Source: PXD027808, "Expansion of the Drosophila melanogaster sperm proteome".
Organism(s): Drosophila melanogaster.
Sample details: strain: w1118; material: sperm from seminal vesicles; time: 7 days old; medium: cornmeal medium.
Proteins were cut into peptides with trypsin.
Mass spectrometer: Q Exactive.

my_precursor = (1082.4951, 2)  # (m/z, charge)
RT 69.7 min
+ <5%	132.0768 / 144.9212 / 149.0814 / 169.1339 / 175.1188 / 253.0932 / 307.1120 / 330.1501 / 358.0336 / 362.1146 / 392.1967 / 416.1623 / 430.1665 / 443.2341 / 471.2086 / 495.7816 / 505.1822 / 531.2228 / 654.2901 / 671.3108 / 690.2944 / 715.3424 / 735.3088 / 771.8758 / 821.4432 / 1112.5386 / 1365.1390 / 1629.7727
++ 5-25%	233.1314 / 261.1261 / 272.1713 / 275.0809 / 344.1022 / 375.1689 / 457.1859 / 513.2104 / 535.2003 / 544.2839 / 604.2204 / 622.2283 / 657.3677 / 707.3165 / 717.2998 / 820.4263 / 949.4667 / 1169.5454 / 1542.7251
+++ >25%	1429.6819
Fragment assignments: y(1) 175.12, a(2) 233.13, b(2) 261.13, y(2) 272.17, int. NC[Carbamidomethyl] 275.08, int. NC[Carbamidomethyl]S-H2O 344.10, int. NC[Carbamidomethyl]S 362.11, b(3) 375.17, b(4) 535.20, y(5) 544.28, b(5)-H2O 604.22, b(5) 622.23, y(6) 657.37, a(6) 707.32, y(12)++ 715.34, b(6)-H2O 717.30, b(6) 735.31, y(13)++ 771.88, y(7) 820.43, y(8) 949.47, y(9) 1112.54, y(10) 1169.55, y(12) 1429.68, y(14) 1629.77
Proposed peptide: M[Oxidation]INC[Carbamidomethyl]SLPYGYEYLGNTPR
Confidence: 99%
Chemical formula: C95H142N24O30S2; Monoisotopic mass: 2162.9765 Da; Intensity explained: 80%; Cleavages seen: 13 of 17; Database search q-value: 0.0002; Protein: Dynein axonemal heavy chain 7 (Dhc36C, A0A6H2EJG3); Location: 1274-1291; Protein's organism: Drosophila melanogaster; Observed mass: 2162.976 Da